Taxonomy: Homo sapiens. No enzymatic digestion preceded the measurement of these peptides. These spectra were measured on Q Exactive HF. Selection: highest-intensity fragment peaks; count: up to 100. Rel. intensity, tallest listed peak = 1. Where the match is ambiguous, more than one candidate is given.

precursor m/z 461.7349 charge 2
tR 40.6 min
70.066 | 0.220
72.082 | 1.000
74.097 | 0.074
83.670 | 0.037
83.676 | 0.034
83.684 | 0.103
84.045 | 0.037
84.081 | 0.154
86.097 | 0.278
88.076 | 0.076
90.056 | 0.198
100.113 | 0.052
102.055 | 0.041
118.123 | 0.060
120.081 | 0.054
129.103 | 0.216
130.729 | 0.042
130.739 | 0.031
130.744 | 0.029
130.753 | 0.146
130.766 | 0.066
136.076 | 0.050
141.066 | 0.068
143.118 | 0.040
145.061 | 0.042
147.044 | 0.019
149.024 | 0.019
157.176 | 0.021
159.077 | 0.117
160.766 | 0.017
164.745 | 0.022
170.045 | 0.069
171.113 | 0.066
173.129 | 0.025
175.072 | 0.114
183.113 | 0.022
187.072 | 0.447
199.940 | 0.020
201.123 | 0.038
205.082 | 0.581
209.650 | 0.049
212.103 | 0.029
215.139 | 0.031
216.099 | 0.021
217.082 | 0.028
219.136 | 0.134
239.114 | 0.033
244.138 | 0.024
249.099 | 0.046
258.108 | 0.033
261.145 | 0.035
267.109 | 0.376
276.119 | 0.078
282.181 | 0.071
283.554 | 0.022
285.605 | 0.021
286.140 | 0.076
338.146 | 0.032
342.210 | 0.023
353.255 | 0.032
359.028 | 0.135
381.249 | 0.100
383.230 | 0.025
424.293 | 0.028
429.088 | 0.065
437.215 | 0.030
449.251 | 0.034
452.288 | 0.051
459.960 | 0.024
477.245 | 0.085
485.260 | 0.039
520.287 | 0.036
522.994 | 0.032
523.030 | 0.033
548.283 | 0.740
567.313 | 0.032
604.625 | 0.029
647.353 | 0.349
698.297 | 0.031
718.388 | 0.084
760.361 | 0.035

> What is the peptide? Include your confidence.
  HEPLAVADA | almost certain, 99%

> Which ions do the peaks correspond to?
90.056 = y1, 205.082 = y2, 276.119 = y3, 267.109 = b2, 477.245 = b4, 548.283 = b5, 647.353 = b6, 718.388 = b7, 187.072 = y2-H2O, 258.108 = y3-H2O, 249.099 = b2-H2O, 239.114 = a2, 449.251 = a4, 520.287 = a5, 143.118 = int. AV-CO, 171.113 = int. AV, 282.181 = int. PLA, 286.140 = int. VAD, 381.249 = int. PLAV, 452.288 = int. PLAVA, 567.313 = int. PLAVAD, 70.066 = imm P, 72.082 = imm V, 84.045 = imm E-H2O, 86.097 = imm L/I, 102.055 = imm E

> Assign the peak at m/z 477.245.
Ion: b4. m/z: 477.245. Corresponds to the first 4 residues (HEPL), charge 1+.

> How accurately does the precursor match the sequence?
Calculated m/z: 461.7351; error: -0.4 ppm.

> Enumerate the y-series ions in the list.
y1, y2 and y3.